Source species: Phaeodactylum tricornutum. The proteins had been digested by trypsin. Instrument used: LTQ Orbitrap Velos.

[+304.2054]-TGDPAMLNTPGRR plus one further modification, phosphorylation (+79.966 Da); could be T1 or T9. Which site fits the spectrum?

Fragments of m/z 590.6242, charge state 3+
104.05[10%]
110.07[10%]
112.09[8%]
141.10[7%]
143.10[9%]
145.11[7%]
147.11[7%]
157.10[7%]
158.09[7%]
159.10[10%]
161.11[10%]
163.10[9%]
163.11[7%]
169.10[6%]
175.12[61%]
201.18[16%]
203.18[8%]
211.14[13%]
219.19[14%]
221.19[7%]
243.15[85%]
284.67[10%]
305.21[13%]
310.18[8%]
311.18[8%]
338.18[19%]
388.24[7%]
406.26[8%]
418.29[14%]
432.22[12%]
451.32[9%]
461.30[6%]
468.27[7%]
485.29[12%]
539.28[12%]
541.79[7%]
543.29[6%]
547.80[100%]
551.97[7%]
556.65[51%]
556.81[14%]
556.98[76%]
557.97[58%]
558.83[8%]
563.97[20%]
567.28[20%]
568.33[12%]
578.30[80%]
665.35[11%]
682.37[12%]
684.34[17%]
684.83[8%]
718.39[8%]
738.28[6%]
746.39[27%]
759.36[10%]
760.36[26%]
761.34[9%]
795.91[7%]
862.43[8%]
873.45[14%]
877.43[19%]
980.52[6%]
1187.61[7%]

With the modification on T9 there is a fit to b3 at 578.30, b5 at 746.39 and b6 at 877.43; with it on T1 there is not. It sits on T9: [+304.2054]-TGDPAMLNT[+79.9663]PGRR.

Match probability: 0.99
Peak identities: 175.12 [y1], 388.24 [y3], 485.29 [y4], 243.15 [y4²⁺], 406.26 [b1], 578.30 [b3], 746.39 [b5], 877.43 [b6], 158.09 [y1-NH3], 468.27 [y4-NH3], 568.33 [y5-H3PO4], 284.67 [y5-H3PO4²⁺], 682.37 [y6-H3PO4], 547.80 [y10-H3PO4²⁺], 1187.61 [b9-H3PO4], 557.97 [parent-H3PO4³⁺], 169.10 [int(PA)], 311.18 [int(PGR)], 104.05 [immonium M], 112.09 [immonium R-NH3], 305.21 [whole tag]